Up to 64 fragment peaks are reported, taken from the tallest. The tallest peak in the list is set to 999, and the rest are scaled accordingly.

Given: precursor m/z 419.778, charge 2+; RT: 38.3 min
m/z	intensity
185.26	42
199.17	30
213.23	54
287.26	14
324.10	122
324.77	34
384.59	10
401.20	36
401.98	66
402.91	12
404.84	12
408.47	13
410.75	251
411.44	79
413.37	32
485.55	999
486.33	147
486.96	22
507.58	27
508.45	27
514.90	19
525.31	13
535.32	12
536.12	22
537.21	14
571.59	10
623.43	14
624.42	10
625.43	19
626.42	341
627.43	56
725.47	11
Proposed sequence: IVTSLGLK[Label:13C(6)15N(2)]
Reliability: 0.99
Modifications: a heavy SILAC label on K8
Molecular formula: C32[13C]6H71N7[15N]2O11
Calculated monoisotopic mass: 837.5415 Da
Intensity explained: 30%
Protein: Elongation factor-like GTPase 1 (Efl1, Q8C0D5)
Order taken from the database: I1-V2, T3-S4, L5-K8
Assigned peaks:
| m/z | ion |
|---|---|
| 626.42 | y6 |
| 410.75 | precursor-H2O++ |
| 627.43 | y6 13C |
| 213.23 | b2 |
| 185.26 | a2 |
| 401.20 | b4 |

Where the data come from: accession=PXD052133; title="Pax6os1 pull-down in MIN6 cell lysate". This sample is of Mus musculus origin. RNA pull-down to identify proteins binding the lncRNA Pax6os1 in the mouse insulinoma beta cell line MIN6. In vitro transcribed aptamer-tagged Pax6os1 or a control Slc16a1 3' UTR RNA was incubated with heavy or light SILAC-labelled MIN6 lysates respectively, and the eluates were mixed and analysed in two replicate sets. Sample conditions: strain: MIN6; material: cell lysate; treatment: RNA pull-down; bait: Pax6os1 (heavy) mixed with Slc16a1 3' UTR control (light). The protease used was trypsin. Acquired on Orbitrap Fusion with CID. Fragment masses are of low resolution, good to about 0.5 m/z.